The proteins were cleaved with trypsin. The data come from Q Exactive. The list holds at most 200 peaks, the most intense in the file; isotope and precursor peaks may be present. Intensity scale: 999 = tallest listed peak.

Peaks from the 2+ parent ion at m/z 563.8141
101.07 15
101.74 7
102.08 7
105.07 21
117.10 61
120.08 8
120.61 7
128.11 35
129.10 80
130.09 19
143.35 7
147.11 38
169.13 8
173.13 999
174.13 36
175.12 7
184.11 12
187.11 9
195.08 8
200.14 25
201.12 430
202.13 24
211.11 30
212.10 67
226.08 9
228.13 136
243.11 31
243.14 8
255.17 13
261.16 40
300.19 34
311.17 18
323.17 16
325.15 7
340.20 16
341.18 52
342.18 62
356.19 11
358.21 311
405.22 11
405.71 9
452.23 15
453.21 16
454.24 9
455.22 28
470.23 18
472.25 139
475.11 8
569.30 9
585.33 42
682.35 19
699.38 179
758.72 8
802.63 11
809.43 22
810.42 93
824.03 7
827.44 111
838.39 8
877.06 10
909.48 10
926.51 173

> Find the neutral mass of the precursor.
Neutral mass = 2 × (m/z − 1.00728) = 1125.614 Da.

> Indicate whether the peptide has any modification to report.
Modifications to report: none.

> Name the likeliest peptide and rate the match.
  SIVQNINPNK (99%)

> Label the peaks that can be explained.
101.07 = imm(Q); 129.10 = y1-H2O; 130.09 = y1-NH3; 147.11 = y1; 173.13 = a2; 174.13 = a2 iso1; 184.11 = int NP-CO; 200.14 = int VQ-CO; 201.12 = b2; 202.13 = b2 iso1; 212.10 = int NP; 228.13 = int VQ; 243.11 = int QN; 261.16 = y2; 300.19 = b3; 340.20 = y3-H2O; 341.18 = y3-NH3; 342.18 = int VQN; 356.19 = int QNI; 358.21 = y3; 405.71 = y7-NH3(2+); 454.24 = y4-H2O; 455.22 = y4-NH3; 472.25 = y4; 585.33 = y5; 682.35 = y6-NH3; 699.38 = y6; 810.42 = y7-NH3; 827.44 = y7; 909.48 = y8-NH3; 926.51 = y8